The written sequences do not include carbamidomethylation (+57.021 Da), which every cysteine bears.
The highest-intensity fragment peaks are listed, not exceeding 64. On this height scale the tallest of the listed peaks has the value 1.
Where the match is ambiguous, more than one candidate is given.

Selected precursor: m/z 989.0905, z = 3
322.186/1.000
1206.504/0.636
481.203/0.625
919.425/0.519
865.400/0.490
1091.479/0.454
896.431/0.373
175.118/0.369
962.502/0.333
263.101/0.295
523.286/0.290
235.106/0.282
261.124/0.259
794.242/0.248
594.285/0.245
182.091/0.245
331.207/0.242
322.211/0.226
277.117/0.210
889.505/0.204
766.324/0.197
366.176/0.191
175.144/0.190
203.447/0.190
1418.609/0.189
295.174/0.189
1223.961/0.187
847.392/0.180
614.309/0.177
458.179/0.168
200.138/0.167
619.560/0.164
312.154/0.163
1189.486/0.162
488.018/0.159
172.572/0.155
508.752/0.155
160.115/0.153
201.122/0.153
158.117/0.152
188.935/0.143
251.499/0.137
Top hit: LDHDLDGVFDFEEDINGDGYVYDFR
Confidence in the match: 90%
Formula: C133H181N31O47
Calculated mass: 2964.2726 Da
Matched intensity: 38%
Backbone bonds with an ion: 8 of 24
Source protein: Hypothetical lipoprotein (Fjoh_0050, A5FNX9)
Residues: 238-262
Taxon: Flavobacterium johnsoniae
Measured neutral mass: 2964.250 Da
Annotation: 322.186 y2, 481.203 b4, 919.425 y7, 865.400 b8, 1091.479 y9, 175.118 y1, 594.285 b5, 366.176 b3, 847.392 b8-18, 201.122 a2

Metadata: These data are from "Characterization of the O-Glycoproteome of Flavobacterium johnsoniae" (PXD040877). The sample material stems from Flavobacterium johnsoniae UW101. Recorded for this sample: strain: UW101; material: soluble fraction; extract: SDS-PAGE gel bands, trypsin digest. Proteolysis was carried out with trypsin. Instrument of acquisition: Orbitrap Fusion Lumos.